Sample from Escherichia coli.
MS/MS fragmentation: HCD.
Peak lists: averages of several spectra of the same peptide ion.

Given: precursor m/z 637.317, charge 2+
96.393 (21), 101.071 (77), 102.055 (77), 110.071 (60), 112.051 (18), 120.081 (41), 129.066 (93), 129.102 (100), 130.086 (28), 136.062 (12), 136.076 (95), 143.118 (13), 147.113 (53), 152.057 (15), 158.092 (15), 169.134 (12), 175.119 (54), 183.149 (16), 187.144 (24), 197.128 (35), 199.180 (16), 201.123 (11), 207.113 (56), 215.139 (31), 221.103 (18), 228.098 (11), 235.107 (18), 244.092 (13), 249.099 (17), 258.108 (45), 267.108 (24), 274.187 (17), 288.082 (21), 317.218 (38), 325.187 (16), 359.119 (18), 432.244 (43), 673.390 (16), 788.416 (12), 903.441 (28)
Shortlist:
1. GAEIDDGAIN(deam)GIK [very strong, 99%]
Mods: deamidation on N10; Monoisotopic mass: 1272.6198 Da; Matched intensity: 50%; Backbone bonds with an ion: 8 of 12; Protein's organism: Escherichia coli; Stretches of unproven order: G1-A2, G7-I9, G11-I12
Explained peaks:
101.071,a2+
102.055,Imm-E
129.066,b2+
129.102,y1-H2O+
130.086,y1-NH3+
147.113,y1+
244.092,int. DGA
258.108,b3+
288.082,int. DDG
317.218,y3+
359.119,int. DDGA
432.244,y4+
673.390,y7+
788.416,y8+
903.441,y9+